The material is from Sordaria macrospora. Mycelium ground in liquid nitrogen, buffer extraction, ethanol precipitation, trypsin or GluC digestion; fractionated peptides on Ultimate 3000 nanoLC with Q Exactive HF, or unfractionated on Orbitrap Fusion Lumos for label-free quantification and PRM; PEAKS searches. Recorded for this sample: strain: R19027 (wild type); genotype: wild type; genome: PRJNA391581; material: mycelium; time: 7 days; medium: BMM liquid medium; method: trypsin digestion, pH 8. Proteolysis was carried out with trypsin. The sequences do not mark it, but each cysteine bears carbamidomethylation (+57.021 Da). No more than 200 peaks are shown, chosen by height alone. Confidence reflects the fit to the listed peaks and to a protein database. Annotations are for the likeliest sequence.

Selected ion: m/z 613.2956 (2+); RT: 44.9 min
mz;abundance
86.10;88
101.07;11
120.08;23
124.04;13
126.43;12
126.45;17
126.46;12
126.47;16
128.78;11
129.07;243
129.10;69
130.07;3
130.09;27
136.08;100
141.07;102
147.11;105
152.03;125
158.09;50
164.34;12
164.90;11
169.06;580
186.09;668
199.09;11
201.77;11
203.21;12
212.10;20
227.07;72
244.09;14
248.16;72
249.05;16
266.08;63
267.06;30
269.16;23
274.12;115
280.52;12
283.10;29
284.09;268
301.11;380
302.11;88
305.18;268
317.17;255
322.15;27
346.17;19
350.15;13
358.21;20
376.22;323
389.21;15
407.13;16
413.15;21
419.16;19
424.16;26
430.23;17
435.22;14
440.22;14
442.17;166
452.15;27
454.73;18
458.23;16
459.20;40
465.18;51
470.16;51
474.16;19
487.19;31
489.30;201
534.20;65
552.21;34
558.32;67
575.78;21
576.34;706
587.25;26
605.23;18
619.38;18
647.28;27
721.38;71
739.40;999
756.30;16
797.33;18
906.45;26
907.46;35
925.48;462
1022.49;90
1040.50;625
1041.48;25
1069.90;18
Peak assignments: imm L/I 86.10, imm Q 101.07, internal AG 129.07, y1-H2O 129.10, y1-NH3 130.09, imm Y 136.08, y1 147.11, a2 158.09, b2-NH3 169.06, b2 186.09, internal QD 244.09, y2 248.16, internal DW-CO 274.12, b3-H2O 283.10, b3-NH3 284.09, b3 301.11, internal DW 302.11, y3 305.18, internal WY 350.15, y4-H2O 358.21, y4 376.22, internal YSLA 435.22, y8-NH3++ 454.73, a4 459.20, internal DWY 465.18, b4-NH3 470.16, b4 487.19, y5 489.30, internal DWYS 552.21, y6-H2O 558.32, y10-H2O++ 575.78, y6 576.34, y7-H2O 721.38, y7 739.40, y8-H2O 907.46, y8 925.48, y9-H2O 1022.49, y9 1040.50
Candidate: GQDWYSLAGTK (prob. 0.99)
Calculated mass: 1224.5775 Da; From protein: Tricalbin (SMACR_02980, A0A8S8ZX74); Taxon: Sordaria macrospora; Observed mass: 1224.577 Da; Order not fixed by the main ion series: G1-Q2